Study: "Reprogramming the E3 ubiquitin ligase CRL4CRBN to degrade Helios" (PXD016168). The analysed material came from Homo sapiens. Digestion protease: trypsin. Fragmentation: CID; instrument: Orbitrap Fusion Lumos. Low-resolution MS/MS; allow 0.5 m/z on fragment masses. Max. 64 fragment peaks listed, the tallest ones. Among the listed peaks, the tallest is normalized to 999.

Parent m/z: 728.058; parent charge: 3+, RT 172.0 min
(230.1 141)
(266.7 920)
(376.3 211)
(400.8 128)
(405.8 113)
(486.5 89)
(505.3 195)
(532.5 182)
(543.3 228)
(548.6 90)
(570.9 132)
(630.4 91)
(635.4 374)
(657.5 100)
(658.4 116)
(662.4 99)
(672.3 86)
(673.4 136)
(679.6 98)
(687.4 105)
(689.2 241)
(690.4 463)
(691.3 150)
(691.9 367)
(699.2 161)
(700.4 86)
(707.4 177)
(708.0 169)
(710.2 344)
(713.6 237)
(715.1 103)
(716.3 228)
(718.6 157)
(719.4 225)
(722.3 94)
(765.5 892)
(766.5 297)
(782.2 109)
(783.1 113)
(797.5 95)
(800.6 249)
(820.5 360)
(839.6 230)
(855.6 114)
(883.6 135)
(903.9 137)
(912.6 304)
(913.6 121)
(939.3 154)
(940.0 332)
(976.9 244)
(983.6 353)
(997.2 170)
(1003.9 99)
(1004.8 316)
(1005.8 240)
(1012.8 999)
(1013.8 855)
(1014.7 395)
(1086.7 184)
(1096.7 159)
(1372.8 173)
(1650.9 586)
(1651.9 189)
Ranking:
1. [TMT6plex]-ENFSIYIFEYDK[TMT6plex]R	confident
Theoretical neutral mass: 2181.1512 Da | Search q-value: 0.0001 | Source protein: EEF1A lysine methyltransferase 1 (EEF1AKMT1, Q8WVE0) | Observed mass: 2181.152 Da | Residues the ladder does not order: F8-E9, Y10-D11
Peak identities: y2^2 = 266.7, y7^3 = 400.8, y4^2 = 405.8, y2 = 532.5, y11^3 = 570.9, y3-NH3 = 630.4, b4-NH3 = 690.4, b4-NH3 iso1 = 691.3, b4 = 707.4, precursor-H2O^3 = 722.3, y10^2 = 782.2, b5 = 820.5, y11^2 = 855.6, y12^2 = 912.6, b6 = 983.6, b12^2 = 1004.8, y6 = 1086.7, b7 = 1096.7, b9 = 1372.8, b11 = 1650.9, b11 iso1 = 1651.9